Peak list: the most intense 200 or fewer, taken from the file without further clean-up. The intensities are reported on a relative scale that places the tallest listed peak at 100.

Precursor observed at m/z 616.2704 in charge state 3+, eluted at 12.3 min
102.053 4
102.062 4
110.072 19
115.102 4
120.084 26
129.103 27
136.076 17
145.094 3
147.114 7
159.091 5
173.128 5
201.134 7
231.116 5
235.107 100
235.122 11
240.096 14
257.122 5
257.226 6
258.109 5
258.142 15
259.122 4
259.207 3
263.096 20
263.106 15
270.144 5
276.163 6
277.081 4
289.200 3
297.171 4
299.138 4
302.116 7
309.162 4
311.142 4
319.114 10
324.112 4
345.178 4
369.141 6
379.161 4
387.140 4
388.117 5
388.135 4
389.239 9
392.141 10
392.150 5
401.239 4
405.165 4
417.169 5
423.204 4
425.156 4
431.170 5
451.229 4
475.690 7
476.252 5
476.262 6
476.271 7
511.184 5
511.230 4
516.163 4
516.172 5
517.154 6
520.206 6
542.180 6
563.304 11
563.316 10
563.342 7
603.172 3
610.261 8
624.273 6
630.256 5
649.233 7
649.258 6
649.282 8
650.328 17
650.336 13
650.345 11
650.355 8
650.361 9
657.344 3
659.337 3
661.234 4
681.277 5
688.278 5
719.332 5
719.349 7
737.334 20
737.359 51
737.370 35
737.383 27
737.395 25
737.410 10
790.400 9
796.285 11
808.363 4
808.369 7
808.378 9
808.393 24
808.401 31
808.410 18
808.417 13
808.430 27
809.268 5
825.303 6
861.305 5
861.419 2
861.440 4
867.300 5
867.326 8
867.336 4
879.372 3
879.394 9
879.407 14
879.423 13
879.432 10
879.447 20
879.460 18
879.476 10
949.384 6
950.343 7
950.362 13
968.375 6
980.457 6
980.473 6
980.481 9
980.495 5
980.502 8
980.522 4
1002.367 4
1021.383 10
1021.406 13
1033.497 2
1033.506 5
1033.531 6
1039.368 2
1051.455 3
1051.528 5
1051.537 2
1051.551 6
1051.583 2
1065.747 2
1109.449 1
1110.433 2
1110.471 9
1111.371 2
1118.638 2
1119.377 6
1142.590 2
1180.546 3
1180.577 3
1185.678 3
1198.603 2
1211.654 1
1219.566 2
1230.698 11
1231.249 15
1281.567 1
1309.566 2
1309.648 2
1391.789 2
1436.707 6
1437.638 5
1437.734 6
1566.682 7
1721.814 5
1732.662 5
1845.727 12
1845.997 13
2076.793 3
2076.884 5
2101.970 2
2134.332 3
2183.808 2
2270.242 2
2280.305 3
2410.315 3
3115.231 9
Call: DFEQEM[Oxidation]ATAASSSSLEK, 0.99
Calculated mass: 1845.7938 Da; Mass error: -2.4 ppm; Bonds covered: 14 of 16; Order taken from the database: D1-F2, L15-E16
Annotated peaks: 120.084 imm F; 129.103 y1-H2O; 147.114 y1; 235.107 a2; 258.142 y2-H2O; 263.106 b2; 389.239 y3; 392.141 b3; 476.271 y4; 520.206 b4; 563.304 y5; 610.261 prec-H2O+++; 649.258 b5; 650.336 y6; 719.332 y14-H2O++; 719.349 y7-H2O; 737.370 y7; 790.400 y8-H2O; 796.285 b6; 808.401 y8; 861.440 y9-H2O; 867.326 b7; 879.447 y9; 950.362 b8-H2O; 968.375 b8; 980.481 y10; 1021.383 b9-H2O; 1033.506 y11-H2O; 1051.528 y11; 1110.433 b10; 1180.546 y12-H2O; 1437.638 y14-H2O; 1566.682 y15-H2O

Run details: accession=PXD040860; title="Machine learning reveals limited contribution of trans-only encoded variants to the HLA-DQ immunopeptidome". The biological material was derived from Homo sapiens. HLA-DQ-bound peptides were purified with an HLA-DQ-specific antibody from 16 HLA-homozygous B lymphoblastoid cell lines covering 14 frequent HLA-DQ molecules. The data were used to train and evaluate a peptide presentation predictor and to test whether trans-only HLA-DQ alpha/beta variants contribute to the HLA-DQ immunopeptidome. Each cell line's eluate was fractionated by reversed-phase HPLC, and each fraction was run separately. The sample: run type: fraction series; strain: IHW09090; material: HLA-homozygous B lymphoblastoid cells; medium: RPMI with 15% fetal bovine serum and sodium pyruvate; extract: HLA-DQ-bound peptides (SPVL3 antibody affinity eluate); fraction: RP-HPLC fraction 23. Digestion: none; peptides measured without protease treatment. Analysis was carried out on TripleTOF 5600.